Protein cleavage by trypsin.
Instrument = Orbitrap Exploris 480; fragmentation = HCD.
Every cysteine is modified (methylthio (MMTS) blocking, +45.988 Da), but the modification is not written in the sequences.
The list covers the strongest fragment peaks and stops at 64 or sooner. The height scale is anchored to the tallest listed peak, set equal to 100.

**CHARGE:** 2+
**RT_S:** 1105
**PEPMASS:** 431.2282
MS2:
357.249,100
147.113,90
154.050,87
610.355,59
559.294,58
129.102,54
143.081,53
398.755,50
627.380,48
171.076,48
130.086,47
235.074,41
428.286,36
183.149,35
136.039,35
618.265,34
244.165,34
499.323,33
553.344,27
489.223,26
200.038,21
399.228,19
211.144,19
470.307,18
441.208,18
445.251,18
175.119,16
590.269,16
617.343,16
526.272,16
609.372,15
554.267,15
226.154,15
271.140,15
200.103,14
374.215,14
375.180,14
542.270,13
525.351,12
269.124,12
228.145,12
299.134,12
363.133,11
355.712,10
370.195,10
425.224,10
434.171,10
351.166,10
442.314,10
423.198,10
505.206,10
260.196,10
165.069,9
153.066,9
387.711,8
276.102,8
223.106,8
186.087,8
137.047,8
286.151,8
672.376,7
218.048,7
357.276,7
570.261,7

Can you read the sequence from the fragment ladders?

The precursor m/z of 431.2282 at charge 2+ translates to a neutral mass of 860.442 Da.

Take water plus a proton (19.018) as the start and read the y series from the C-terminus:
y1 147.113: +128.095 = K
y2 260.196: +113.083 = L/I
y3 357.249: +97.053 = P
y4 428.286: +71.037 = A
y5 499.323: +71.037 = A
y6 627.380: +128.057 = Q
The gap from the last y ion to the whole peptide (MH+) is 234.07, which corresponds to possibly M(+15.99) + S

b ions in order from the N-terminus, measured from a proton (1.007):
b2 235.074: +234.067 = possibly M(+15.99) + S
b3 363.133: +128.059 = Q
b4 434.171: +71.038 = A
b5 505.206: +71.035 = A
Last b ion to MH+ minus water: 338.23 = a stretch of undetermined residues

From these steps alone: <gap 234.067>QAAPLK. Mass does not tell L from I, so L stands for either.

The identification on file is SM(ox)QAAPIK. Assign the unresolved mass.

The gap of 234.067 is SM(ox), calculated 234.067.
Calculated mass 860.443 Da; observed 860.442 Da.

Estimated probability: 99%
Fragment ions: 147.113 is y1, 260.196 is y2, 357.249 is y3, 428.286 is y4, 499.323 is y5, 627.380 is y6, 387.711 is y7^2, 235.074 is b2, 363.133 is b3, 434.171 is b4, 505.206 is b5, 129.102 is y1-H2O, 130.086 is y1-NH3, 610.355 is y6-NH3, 355.712 is y7-CH4SO^2, 171.076 is b2-CH4SO, 299.134 is b3-CH4SO, 441.208 is b5-CH4SO, 399.228 is prec-CH4SO^2, 271.140 is internal-QAA